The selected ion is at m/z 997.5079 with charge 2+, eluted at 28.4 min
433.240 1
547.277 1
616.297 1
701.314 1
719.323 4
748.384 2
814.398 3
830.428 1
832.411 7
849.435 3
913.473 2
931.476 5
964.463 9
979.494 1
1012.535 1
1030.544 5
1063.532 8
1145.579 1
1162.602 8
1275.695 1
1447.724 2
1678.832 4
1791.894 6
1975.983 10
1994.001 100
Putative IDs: {"TTLSGSGDIVVDTSDLSAQK": 0.99}
Modifications: none
Calculated monoisotopic mass: 1992.9851 Da
Intensity explained: 93%
Backbone bonds with an ion: 10 of 19
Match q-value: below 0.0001
Fragment annotation: 433.240 = y4+ | 748.384 = y7+ | 849.435 = y8+ | 964.463 = y9+ | 1063.532 = y10+ | 1162.602 = y11+ | 1275.695 = y12+ | 1447.724 = y14+ | 1678.832 = y17+ | 1791.894 = y18+ | 547.277 = b6+ | 719.323 = b8+ | 832.411 = b9+ | 931.476 = b10+ | 1030.544 = b11+ | 1145.579 = b12+ | 701.314 = b8-H2O+ | 814.398 = b9-H2O+ | 913.473 = b10-H2O+ | 1012.535 = b11-H2O+ | 1994.001 = precursor+

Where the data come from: Source organism: Phytophthora nicotianae. The sample: material: zoospore flagella membrane fraction; time: zoospore stage; medium: V8 liquid medium, then 2% water agar for 7 days, zoospores released in water; extract: membrane-enriched (Mem-PER), SDS-PAGE gel band in-gel tryptic digest. enzyme=trypsin. Instrument of acquisition: timsTOF Pro.